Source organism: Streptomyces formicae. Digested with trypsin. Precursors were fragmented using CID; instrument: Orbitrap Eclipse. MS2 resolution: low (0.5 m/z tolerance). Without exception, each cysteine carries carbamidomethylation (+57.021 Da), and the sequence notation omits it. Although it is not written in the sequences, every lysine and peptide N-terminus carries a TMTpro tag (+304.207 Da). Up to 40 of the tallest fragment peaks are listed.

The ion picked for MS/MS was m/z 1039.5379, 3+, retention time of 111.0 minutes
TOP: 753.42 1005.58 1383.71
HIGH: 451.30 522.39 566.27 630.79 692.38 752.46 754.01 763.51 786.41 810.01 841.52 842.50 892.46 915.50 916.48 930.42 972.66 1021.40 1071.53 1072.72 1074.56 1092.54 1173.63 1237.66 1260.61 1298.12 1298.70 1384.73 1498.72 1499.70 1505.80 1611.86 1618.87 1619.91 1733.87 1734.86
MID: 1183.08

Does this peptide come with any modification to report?
No modifications to list.

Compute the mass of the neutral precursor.
The expression (m/z − 1.00728) × 3 evaluates to 3115.592 Da.

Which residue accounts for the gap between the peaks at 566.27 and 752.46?
The difference is 186.19, which corresponds to tryptophan (W), residue mass 186.08.

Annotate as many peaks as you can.
y1 = 451.30, y2 = 566.27, y3 = 752.46, y4 = 915.50, y6 = 1173.63, y8 = 1383.71, y8²⁺ = 692.38, y9 = 1498.72, y10 = 1611.86, b4 = 763.51, b5 = 892.46, b6 = 1005.58, b7 = 1092.54, b10 = 1505.80, b10²⁺ = 753.42, b11 = 1618.87, b11²⁺ = 810.01, b12 = 1733.87, b14²⁺ = 972.66, b17²⁺ = 1183.08, b7-H2O = 1074.56, b8-H2O = 1260.61, y8 isotope = 1384.73, y9 isotope = 1499.70, b11 isotope = 1619.91, b12 isotope = 1734.86

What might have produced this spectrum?
TEEVELSWNILDPIEEYWDK [99%]

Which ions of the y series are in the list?
y1, y2, y3, y4, y6, y8, y9 and y10.